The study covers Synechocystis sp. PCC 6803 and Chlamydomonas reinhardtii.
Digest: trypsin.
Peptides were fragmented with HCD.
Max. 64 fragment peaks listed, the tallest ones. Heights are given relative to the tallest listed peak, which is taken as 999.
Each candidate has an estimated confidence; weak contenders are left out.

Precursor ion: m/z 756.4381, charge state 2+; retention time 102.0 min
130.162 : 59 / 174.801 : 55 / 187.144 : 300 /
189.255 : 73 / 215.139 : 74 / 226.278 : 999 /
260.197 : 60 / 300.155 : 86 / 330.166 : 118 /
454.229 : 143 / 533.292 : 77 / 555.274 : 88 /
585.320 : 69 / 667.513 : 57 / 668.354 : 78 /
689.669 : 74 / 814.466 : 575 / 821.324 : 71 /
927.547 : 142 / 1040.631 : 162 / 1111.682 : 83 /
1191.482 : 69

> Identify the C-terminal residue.
K, lysine.

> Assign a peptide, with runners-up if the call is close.
1. TLDAALLPALSADLK, 99%

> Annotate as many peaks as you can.
  187.144 a2
  215.139 b2
  260.197 y2
  300.155 int(LDA)
  330.166 b3
  454.229 b5-H2O
  533.292 y5
  555.274 int(PALSAD)
  585.320 b6
  814.466 y8
  927.547 y9
  1040.631 y10

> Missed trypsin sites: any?
It has none.

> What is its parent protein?
Uncharacterized protein (CHLRE_01g011000v5, A8HP90, Chlamydomonas reinhardtii), residues 189 to 203.